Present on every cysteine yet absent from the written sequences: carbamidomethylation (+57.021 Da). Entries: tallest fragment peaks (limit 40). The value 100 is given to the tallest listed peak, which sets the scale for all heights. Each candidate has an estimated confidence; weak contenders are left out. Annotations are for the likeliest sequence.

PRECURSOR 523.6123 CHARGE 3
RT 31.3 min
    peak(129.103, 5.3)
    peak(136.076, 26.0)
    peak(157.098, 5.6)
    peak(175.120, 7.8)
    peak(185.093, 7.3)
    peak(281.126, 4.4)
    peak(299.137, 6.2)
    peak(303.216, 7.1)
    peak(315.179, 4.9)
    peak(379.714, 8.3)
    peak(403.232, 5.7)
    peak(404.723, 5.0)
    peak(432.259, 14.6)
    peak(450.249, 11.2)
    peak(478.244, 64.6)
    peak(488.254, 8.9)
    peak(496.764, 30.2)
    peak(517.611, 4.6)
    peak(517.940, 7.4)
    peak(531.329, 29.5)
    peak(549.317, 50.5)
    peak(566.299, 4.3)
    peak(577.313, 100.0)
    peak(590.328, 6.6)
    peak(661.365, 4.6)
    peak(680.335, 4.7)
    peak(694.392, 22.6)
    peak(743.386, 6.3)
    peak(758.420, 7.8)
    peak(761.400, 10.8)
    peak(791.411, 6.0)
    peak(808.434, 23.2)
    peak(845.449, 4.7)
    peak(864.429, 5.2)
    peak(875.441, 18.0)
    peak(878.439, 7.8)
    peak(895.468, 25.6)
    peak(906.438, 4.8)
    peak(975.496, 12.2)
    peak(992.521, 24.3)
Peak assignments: [(129.10, "y1-H2O"), (136.08, "imm Y"), (157.10, "int PS-CO"), (185.09, "int PS"), (281.13, "int PSN-H2O"), (299.14, "int PSN"), (303.22, "y2"), (315.18, "b3"), (404.72, "y6++"), (432.26, "y3"), (450.25, "a4"), (478.24, "b4"), (488.25, "y8-NH3++"), (496.76, "y8++"), (517.61, "precursor-H2O+++"), (517.94, "precursor-NH3+++"), (531.33, "y4"), (549.32, "a5"), (577.31, "b5"), (694.39, "y5"), (743.39, "b7-H2O"), (761.40, "b7"), (791.41, "y6-NH3"), (808.43, "y6"), (875.44, "b8"), (878.44, "y7-NH3"), (895.47, "y7"), (975.50, "y8-NH3"), (992.52, "y8")]
Leading candidate: RTGYVPSNYVERK (0.99)
Backbone bonds with an ion: 9 of 12 | Protein's organism: Homo sapiens

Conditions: Organism: Homo sapiens. Ion dissociation was performed by HCD.